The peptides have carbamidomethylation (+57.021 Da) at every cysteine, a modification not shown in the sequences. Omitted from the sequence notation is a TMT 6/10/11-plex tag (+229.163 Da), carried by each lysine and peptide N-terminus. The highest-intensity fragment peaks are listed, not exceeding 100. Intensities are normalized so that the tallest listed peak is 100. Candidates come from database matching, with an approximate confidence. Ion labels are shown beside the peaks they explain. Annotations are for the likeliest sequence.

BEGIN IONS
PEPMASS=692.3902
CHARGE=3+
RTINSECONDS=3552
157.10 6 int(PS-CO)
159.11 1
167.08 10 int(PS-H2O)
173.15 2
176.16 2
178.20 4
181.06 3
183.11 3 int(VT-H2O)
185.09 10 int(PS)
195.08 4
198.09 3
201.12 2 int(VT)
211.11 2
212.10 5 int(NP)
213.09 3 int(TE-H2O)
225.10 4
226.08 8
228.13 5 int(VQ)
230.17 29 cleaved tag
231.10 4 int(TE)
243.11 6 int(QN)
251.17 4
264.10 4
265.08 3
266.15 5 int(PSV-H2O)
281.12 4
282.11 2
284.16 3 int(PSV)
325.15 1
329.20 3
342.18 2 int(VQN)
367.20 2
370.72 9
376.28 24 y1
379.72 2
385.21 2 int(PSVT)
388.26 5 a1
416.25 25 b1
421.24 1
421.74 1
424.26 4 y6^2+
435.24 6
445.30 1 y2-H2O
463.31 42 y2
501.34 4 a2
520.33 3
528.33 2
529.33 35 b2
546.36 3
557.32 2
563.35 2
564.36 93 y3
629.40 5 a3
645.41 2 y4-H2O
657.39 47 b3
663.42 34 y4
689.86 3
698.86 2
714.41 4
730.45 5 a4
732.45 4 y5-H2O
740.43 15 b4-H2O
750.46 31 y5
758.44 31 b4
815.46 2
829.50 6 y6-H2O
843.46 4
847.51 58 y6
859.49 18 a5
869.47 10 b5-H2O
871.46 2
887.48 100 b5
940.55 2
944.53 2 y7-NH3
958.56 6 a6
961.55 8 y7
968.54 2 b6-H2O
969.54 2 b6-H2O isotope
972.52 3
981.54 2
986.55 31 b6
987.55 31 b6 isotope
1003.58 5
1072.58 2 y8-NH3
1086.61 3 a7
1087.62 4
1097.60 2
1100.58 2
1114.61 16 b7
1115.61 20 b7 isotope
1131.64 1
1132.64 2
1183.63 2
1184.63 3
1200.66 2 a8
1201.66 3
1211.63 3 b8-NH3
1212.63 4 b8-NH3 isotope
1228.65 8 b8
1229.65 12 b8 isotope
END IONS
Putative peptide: WLQTEVQNPSVTSK (99%)
Modified residues: only the fixed ones; Precursor mass error: +1.1 ppm; Explained intensity: 86%; Bond coverage: 13 of 13; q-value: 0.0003; Species: Mus musculus; Observed mass: 2074.149 Da; Order taken from the database: none

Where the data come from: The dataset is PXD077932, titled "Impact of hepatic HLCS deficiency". Species: Mus musculus. Experimental condition: run type: fraction series; material: liver; genotype: Hlcs floxed; time: 24 h fasted; tmt mix: eGFP-injected control and iCre-injected Hlcs liver knockout; fraction: 9. The sample was digested using trypsin. Spectra were acquired by HCD fragmentation; the instrument was Orbitrap Fusion Lumos.